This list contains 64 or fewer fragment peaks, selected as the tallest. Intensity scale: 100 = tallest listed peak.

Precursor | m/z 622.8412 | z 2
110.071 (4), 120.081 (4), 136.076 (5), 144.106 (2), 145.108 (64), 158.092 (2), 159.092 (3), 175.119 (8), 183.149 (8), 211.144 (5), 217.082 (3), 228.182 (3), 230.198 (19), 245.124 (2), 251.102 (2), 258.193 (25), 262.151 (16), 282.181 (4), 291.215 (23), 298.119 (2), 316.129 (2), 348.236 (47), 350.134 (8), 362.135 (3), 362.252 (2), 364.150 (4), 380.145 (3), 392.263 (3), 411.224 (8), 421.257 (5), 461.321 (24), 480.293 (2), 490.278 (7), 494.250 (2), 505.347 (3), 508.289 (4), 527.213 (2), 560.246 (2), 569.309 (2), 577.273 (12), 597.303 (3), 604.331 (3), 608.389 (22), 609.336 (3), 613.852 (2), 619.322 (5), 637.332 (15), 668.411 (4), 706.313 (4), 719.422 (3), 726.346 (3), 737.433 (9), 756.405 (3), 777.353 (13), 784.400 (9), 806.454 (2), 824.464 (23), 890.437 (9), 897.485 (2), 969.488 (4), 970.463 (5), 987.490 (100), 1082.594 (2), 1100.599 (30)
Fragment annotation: [(175.119, "y(1)"), (262.151, "y(2)"), (577.273, "y(4)"), (706.313, "y(5)"), (777.353, "y(6)"), (890.437, "y(7)"), (987.490, "y(8)"), (494.250, "y(8)^2"), (258.193, "b(1)"), (668.411, "b(5)"), (158.092, "y(1)-17"), (245.124, "y(2)-17"), (560.246, "y(4)-17"), (969.488, "y(8)-18"), (970.463, "y(8)-17"), (230.198, "a(1)"), (282.181, "int PLA"), (411.224, "int PLAE"), (597.303, "int PLAEW"), (726.346, "int PLAEWE"), (159.092, "Imm-W"), (145.108, "cleaved tag")]
Suggested sequence: [+144.1021]-IPLAEWESR
Match probability: 0.99
Not ruled out: none in contention
Monoisotopic mass: 1243.6683 Da
Precursor error: -0.3 ppm
Intensity explained: 50%
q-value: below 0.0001
Neutral mass: 1243.668 Da

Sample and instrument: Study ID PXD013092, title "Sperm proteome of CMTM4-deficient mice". Species of origin: Mus musculus. Sample conditions: material: sperm; itraq mix: Cmtm4 knockout and wild type. The digesting enzyme was trypsin. Tandem mass spectra were obtained on Q Exactive.